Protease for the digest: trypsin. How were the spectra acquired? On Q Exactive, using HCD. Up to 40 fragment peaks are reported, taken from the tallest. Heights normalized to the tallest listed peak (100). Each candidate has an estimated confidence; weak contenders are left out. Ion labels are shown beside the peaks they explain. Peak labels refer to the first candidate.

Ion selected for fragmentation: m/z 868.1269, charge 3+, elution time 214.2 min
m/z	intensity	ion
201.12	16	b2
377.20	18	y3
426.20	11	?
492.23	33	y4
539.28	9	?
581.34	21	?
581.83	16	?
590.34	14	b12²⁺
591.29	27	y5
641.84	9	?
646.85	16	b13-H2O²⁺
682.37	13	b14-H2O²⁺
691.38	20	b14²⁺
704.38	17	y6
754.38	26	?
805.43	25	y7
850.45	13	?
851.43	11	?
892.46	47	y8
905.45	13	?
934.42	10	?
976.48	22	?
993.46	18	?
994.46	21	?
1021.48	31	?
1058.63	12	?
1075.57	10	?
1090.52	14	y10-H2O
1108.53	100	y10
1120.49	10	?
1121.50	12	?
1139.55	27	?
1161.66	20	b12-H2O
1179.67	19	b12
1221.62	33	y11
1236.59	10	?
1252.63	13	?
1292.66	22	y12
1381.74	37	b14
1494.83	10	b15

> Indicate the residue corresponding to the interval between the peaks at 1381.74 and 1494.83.
Peak-to-peak difference 113.09; matches leucine or isoleucine (L/I), residue mass 113.08.

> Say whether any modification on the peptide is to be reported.
No modification to report.

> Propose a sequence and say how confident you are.
VTVGILHSLTGTMAISESTLVDTEK - 99%

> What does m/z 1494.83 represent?
m/z 1494.83 = b15; the first 15 residues (VTVGILHSLTGTMAI), charge 1+.

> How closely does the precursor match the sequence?
The deviation from the calculated m/z of 868.1263 is +0.7 ppm.

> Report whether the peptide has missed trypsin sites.
Missed sites: 0.